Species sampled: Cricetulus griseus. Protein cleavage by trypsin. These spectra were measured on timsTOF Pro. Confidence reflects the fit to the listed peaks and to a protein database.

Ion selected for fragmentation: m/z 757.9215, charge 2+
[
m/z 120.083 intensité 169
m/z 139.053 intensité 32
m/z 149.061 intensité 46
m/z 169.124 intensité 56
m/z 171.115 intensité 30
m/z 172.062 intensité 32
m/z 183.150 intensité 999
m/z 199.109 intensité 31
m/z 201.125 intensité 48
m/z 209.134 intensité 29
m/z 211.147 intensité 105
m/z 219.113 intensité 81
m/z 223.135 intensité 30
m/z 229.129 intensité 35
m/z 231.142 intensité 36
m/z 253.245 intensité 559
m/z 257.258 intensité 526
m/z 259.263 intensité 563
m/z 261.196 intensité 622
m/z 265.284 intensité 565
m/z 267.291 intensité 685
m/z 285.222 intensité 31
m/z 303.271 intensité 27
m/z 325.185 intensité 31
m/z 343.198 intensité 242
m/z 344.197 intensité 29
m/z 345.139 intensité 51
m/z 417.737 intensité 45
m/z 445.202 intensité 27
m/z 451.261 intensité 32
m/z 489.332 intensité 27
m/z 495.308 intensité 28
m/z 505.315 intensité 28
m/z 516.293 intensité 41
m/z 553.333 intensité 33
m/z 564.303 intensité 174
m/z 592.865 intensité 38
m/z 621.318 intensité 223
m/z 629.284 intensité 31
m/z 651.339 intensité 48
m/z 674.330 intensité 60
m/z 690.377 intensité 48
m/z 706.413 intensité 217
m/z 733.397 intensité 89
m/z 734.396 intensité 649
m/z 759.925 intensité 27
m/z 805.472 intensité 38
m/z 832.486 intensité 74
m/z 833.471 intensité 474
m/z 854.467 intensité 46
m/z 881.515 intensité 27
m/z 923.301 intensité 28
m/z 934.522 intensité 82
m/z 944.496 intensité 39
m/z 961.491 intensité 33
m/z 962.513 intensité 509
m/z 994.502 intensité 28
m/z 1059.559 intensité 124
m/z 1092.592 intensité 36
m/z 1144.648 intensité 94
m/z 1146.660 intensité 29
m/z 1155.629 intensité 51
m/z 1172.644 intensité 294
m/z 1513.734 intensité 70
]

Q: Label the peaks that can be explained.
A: y3-H2O (325.185), y3 (343.198), y5 (553.333), b3 (564.303), b4 (621.318), b5 (734.396), a6 (805.472), b6 (833.471), y9-NH3 (934.522), b7-H2O (944.496), b7 (962.513), b8 (1059.559), a9 (1144.648), b9 (1172.644)

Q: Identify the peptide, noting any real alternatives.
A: (+304.21)-SGDGIVEPIPLN [firm, 99%]

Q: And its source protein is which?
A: G patch domain-containing protein 11 (Gpatch11, A0A9J7JUY2), residues 95 to 106; it is shared, with other genes numbering 1.

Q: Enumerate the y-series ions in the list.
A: y3 and y5.